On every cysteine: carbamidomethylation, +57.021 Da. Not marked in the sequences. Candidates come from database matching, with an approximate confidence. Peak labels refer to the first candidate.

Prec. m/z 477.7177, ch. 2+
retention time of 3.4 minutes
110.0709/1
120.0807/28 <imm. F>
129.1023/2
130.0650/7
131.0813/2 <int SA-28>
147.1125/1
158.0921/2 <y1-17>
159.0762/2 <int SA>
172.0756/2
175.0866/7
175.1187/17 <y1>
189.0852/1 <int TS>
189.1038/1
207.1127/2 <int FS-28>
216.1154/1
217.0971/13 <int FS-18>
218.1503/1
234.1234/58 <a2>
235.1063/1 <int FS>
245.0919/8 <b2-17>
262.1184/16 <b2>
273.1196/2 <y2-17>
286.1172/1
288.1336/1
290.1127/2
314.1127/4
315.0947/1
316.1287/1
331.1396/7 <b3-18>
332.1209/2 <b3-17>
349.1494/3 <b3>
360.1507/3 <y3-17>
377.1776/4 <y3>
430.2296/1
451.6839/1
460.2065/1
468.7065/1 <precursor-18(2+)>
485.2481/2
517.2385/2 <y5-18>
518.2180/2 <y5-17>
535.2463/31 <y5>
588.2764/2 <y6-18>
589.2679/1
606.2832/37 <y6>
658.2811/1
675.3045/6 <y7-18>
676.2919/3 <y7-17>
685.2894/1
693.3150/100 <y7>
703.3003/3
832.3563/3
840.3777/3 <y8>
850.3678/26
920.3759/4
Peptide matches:
* NFSAGTSDR, almost certain
Mass error: +0.6 ppm
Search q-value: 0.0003
Residues whose order the peaks leave open: G5-T6, S7-D8

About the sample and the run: Recorded for this sample: material: cells. The protease used was trypsin. Spectra were acquired on Orbitrap Fusion Lumos.